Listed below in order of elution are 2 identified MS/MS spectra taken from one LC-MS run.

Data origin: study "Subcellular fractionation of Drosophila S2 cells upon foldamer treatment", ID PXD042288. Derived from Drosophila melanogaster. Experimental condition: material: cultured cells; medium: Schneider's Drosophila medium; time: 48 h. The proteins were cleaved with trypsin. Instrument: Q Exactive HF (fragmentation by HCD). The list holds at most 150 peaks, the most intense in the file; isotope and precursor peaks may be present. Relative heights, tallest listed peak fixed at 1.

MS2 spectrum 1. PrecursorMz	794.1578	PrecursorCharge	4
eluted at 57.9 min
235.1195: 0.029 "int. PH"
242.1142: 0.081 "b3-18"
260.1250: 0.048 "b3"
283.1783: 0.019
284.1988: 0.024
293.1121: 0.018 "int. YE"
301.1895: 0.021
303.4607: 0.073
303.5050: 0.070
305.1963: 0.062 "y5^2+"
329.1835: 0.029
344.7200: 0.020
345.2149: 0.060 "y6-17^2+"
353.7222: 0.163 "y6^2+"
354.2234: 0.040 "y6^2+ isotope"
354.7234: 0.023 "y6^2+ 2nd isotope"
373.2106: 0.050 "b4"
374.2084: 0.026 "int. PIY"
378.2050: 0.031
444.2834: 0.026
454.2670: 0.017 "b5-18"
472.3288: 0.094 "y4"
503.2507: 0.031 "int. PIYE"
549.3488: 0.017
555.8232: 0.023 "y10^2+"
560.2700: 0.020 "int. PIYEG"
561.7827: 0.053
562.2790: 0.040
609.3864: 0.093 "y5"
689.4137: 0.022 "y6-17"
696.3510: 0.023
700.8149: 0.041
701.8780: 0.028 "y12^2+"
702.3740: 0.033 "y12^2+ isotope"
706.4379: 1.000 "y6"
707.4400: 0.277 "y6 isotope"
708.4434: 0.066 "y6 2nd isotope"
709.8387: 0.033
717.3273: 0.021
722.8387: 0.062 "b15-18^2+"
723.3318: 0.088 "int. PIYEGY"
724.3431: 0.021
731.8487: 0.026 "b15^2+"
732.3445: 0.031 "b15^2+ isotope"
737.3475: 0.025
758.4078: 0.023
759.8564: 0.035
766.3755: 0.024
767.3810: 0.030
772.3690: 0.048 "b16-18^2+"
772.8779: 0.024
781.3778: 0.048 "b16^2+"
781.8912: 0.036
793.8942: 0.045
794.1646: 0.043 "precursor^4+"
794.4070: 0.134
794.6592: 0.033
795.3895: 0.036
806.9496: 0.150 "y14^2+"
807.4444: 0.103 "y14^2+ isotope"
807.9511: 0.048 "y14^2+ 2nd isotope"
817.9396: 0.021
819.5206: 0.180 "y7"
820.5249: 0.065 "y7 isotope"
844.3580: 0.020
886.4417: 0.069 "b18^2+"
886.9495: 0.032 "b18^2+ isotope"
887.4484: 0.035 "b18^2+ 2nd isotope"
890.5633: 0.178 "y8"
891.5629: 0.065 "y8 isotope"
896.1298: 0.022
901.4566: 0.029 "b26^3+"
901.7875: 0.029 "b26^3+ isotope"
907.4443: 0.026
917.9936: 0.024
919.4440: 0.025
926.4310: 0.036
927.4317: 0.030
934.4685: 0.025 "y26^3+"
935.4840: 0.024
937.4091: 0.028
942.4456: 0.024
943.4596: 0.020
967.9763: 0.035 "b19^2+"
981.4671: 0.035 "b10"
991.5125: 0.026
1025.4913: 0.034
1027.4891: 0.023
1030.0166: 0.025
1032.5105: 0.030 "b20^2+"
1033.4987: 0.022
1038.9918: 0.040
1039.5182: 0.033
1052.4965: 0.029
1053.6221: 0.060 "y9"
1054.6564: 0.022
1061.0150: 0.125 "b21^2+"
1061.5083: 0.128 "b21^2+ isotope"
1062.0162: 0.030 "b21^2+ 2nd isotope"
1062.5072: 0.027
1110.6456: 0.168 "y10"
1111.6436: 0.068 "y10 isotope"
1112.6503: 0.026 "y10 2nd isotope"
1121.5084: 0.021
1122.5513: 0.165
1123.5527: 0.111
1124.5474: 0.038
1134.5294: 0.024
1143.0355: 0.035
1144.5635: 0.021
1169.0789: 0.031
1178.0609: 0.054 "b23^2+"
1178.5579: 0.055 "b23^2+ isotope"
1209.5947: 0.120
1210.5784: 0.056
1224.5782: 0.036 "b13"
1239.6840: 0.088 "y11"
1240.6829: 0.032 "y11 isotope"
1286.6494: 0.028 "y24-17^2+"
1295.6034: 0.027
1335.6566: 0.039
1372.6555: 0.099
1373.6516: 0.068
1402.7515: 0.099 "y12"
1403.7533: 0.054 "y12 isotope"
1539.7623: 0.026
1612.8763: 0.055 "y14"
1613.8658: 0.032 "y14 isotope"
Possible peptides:
* TTGIVLDSGDGVSHTVPIYEGYALPHAILR plus a sodium ion in place of a proton (+21.982 Da), site not determined (confidence 90%)

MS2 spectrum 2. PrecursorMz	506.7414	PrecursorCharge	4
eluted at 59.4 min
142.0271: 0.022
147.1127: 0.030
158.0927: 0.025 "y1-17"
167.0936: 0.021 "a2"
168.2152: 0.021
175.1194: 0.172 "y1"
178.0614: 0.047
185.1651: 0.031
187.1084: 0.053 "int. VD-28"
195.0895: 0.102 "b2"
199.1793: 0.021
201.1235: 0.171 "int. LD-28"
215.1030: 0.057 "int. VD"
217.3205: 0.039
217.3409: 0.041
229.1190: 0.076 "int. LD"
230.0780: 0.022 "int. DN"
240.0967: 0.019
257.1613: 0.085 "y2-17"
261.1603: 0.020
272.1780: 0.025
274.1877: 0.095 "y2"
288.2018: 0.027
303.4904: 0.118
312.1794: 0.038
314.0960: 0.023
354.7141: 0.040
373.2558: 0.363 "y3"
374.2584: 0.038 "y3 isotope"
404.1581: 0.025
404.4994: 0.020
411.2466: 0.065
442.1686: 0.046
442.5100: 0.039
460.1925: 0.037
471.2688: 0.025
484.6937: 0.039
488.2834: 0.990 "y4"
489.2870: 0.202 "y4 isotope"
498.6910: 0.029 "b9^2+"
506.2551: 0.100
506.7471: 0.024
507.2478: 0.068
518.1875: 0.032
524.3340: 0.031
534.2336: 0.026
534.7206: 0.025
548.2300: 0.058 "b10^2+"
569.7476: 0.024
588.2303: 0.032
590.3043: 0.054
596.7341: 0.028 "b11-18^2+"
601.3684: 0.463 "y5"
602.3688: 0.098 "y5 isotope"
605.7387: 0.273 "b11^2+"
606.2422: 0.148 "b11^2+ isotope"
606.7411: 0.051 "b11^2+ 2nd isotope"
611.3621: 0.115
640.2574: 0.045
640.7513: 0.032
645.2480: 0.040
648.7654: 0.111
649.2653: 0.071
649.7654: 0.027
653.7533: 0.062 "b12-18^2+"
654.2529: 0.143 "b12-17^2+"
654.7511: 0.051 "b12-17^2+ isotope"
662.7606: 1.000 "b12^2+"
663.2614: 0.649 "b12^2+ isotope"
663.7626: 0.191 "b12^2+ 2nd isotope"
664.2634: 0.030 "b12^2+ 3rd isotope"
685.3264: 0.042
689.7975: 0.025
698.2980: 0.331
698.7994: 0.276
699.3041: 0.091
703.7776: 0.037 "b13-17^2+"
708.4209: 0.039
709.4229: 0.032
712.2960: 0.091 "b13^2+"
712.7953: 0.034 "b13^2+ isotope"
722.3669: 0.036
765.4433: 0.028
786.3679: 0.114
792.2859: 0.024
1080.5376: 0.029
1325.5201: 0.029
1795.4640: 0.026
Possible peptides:
* GHYTEGAELVDNVLDVVR, carrying a calcium ion in place of two protons (+37.947 Da) at an undetermined site (confidence 90%)